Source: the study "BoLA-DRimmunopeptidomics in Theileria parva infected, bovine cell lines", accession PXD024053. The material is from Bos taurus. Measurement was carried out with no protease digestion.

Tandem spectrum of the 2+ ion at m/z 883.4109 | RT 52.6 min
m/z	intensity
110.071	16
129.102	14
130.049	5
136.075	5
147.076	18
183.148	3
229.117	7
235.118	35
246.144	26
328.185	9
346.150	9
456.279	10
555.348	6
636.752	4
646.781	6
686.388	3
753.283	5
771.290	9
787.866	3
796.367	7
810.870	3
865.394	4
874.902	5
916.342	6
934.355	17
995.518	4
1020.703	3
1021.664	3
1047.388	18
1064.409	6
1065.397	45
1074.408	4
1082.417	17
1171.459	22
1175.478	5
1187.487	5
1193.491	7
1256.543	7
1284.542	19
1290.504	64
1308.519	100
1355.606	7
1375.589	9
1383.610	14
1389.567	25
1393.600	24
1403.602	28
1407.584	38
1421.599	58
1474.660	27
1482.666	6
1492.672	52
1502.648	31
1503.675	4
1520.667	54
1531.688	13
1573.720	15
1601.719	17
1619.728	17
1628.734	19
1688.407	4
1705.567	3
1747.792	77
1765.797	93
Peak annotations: imm. H at 110.07 | y1-NH3 at 130.05 | imm. Y at 136.08 | y1 at 147.08 | y2-NH3 at 229.12 | b2 at 235.12 | y2 at 246.14 | y3-NH3 at 328.19 | b3-H2O at 346.15 | int. KDIV at 456.28 | b6-H2O at 753.28 | b6 at 771.29 | b7-H2O at 916.34 | b7 at 934.36 | y8 at 995.52 | b8-H2O at 1047.39 | b8 at 1065.40 | b9-H2O at 1175.48 | b9 at 1193.49 | b10-H2O at 1290.50 | b10 at 1308.52 | a11 at 1393.60 | b11 at 1421.60 | a12 at 1492.67 | b12-H2O at 1502.65 | b12 at 1520.67 | y12 at 1531.69 | b13-H2O at 1601.72 | b13 at 1619.73 | y13 at 1628.73 | precursor at 1765.80
Candidates, best first: {"HPEEYDYMKDIVVQ": 0.99}
Formula: C79H116N18O26S
Precursor error: +2.5 ppm
Intensity explained: 66%
Bonds covered: 10 of 13
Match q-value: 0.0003
From protein: Calumenin (CALU, Q3T0K1)
Residues: 181-194
Protein's organism: Bos taurus